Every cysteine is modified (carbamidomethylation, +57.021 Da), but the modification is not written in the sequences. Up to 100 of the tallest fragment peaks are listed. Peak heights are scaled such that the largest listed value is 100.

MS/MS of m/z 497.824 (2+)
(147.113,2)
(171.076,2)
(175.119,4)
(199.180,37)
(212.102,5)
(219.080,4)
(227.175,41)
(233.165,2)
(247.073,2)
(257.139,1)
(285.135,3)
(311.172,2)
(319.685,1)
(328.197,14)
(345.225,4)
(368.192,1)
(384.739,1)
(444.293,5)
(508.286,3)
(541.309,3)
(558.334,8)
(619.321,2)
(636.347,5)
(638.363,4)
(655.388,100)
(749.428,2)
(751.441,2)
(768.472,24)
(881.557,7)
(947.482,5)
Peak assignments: 175.119 y1 +R, 345.225 y3 +GL, 444.293 y4 +V, 558.334 y5 +N, 655.388 y6 +P, 328.197 y6^2+, 768.472 y7 +I, 384.739 y7^2+, 881.557 y8 +L, 227.175 b2 +IL, 541.309 y5-17, 638.363 y6-17, 319.685 y6-17^2+, 751.441 y7-17, 199.180 a2, 212.102 int PN, 311.172 int PNV, 368.192 int PNVG
ID: ILIPNVGLR, probability 99%
Modified residues: none; Backbone bonds with an ion: 7 of 8; Taxon: Bdellovibrio bacteriovorus; Precursor neutral mass: 993.633 Da

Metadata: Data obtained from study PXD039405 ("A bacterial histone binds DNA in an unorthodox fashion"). Conditions of this sample: organism: Bdellovibrio bacteriovorus; material: cells; extract: whole cell extract; method: Q Exactive, HCD, 120 min gradient. Protein digestion was performed with trypsin. Acquired with HCD fragmentation.